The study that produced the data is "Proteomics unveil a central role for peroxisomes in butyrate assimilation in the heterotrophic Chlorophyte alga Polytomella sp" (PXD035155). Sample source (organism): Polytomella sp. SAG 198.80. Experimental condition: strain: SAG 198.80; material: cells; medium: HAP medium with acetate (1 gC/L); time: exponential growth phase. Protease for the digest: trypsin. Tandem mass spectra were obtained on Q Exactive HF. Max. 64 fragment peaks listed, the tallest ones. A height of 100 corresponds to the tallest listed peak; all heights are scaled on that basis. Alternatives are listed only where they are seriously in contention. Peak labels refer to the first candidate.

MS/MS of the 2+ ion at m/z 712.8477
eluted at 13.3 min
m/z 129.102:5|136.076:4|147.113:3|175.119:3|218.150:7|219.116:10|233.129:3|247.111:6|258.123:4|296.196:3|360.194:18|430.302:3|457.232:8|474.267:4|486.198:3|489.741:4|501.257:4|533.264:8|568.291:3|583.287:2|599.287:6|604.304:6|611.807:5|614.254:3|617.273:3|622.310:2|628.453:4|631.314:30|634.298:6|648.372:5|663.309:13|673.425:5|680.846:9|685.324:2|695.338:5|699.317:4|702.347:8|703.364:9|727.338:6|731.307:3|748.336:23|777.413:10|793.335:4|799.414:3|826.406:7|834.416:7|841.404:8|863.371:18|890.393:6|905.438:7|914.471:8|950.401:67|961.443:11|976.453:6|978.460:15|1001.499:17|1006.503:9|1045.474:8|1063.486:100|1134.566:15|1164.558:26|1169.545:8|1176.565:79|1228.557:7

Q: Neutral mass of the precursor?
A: By the relation M = (m/z − 1.00728) × 2, M is 1423.681 Da.

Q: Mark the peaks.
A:
* 147.113 = y1 +K
* 218.150 = y2 +A
* 599.287 = y5 +YAM(ox)
* 841.404 = y7 +EL
* 978.460 = y8 +H
* 489.741 = y8++
* 533.264 = y9++ +S
* 1228.557 = y10 +Y
* 663.309 = y11++ +P
* 360.194 = b3 +VPY
* 826.406 = b7
* 129.102 = y1-H2O
* 648.372 = y6-CH4SO
* 695.338 = y6-NH3
* 777.413 = y7-CH4SO
* 914.471 = y8-CH4SO
* 961.443 = y8-NH3
* 1001.499 = y9-CH4SO
* 501.257 = y9-CH4SO++
* 631.314 = y11-CH4SO++
* 680.846 = prec-CH4SO++
* 136.076 = imm Y

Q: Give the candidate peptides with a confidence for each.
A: VPYSHELYAM(ox)AK, probability 99%